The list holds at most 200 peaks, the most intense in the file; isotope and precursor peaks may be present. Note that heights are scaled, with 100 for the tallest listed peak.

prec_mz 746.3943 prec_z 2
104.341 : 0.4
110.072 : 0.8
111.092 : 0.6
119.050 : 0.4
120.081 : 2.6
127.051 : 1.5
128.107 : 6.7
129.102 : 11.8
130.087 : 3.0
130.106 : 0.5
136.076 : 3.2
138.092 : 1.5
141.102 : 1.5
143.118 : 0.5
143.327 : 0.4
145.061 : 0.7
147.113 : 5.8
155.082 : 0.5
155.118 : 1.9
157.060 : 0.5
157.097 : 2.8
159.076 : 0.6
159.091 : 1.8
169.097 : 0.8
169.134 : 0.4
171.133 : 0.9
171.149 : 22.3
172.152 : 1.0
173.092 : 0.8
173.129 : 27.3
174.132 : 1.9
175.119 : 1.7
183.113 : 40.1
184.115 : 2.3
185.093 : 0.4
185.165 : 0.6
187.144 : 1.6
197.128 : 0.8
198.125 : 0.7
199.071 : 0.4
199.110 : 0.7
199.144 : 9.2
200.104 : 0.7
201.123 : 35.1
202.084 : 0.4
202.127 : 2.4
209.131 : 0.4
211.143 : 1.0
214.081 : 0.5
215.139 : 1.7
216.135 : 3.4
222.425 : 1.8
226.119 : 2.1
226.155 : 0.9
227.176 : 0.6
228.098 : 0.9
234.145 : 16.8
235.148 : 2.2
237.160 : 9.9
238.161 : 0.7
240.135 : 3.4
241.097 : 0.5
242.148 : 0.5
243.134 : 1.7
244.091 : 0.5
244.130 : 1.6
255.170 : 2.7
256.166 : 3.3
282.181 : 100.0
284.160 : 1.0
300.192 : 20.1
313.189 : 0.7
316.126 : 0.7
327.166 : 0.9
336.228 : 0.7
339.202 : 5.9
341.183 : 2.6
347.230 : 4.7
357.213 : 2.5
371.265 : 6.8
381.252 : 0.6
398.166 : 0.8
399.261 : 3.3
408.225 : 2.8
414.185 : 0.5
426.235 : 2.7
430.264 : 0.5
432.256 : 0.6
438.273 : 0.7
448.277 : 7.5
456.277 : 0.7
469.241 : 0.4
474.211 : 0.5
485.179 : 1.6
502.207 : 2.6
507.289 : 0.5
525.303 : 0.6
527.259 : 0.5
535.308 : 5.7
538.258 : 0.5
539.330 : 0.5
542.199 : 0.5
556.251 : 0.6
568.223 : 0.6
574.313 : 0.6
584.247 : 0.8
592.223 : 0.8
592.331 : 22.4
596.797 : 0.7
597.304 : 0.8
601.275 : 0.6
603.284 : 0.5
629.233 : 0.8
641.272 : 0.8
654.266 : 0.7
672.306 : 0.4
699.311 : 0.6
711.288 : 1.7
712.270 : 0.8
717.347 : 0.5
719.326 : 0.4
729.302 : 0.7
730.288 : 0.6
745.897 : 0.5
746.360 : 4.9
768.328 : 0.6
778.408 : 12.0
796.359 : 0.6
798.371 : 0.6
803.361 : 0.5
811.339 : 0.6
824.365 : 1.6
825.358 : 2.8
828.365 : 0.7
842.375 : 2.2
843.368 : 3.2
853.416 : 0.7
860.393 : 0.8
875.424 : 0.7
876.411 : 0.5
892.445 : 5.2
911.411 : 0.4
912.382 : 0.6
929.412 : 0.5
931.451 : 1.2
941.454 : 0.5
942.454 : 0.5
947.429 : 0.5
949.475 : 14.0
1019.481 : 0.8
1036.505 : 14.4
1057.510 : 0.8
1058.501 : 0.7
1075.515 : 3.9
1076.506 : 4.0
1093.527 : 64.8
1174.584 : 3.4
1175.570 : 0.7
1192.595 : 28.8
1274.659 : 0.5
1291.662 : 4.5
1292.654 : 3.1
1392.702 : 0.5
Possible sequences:
1. VTVVGSGNWGSTISK | confident, 99%
Elemental formula: C65H106N18O22; Calculated monoisotopic mass: 1490.7729 Da; Mass error: +0.8 ppm; Intensity explained: 81%; Bond coverage: 14 of 14; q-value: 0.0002
Ion assignments: 147.113 y1, 234.145 y2, 347.230 y3, 448.277 y4, 535.308 y5, 592.331 y6, 778.408 y7, 892.445 y8, 949.475 y9, 1036.505 y10, 1093.527 y11, 1192.595 y12, 596.797 y12²⁺, 1291.662 y13, 1392.702 y14, 201.123 b2, 300.192 b3, 399.261 b4, 456.277 b5, 129.102 y1-H2O, 130.087 y1-NH3, 216.135 y2-H2O, 430.264 y4-H2O, 875.424 y8-NH3, 1019.481 y10-NH3, 1075.515 y11-H2O, 1076.506 y11-NH3, 538.258 y11-H2O²⁺, 1174.584 y12-H2O, 1175.570 y12-NH3, 183.113 b2-H2O, 282.181 b3-H2O, 381.252 b4-H2O, 438.273 b5-H2O, 525.303 b6-H2O, 173.129 a2, 371.265 a4, 127.051 GS-H2O internal, 145.061 GS internal, 157.097 VG internal, 171.149 VV-CO internal, 187.144 TI-CO internal, 197.128 TI-H2O internal, 199.144 VV internal, 202.084 GSG internal, 215.139 TI internal, 226.119 VGS-H2O internal, 244.130 VGS internal, 256.166 VVG internal, 316.126 GSGN internal, 357.213 TVVG internal, 159.091 imm W, 130.106 y1-H2O 13C, 172.152 VV-CO internal 13C, 174.132 a2 13C, 184.115 b2-H2O 13C, 202.127 b2 13C, 235.148 y2 13C, 597.304 y12²⁺ 13C

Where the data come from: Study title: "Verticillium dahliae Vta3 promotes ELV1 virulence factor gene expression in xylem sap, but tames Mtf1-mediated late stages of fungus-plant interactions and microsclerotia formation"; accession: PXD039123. Sample source (organism): Verticillium dahliae JR2. Sample conditions: strain: JR2; material: mycelium; medium: potato dextrose medium; time: 5 days growth; extract: GFP-Trap pull-down eluate. Peptides were produced with trypsin as the protease. Instrument | Q Exactive HF. Note that fragments of known charge are reported as if singly charged.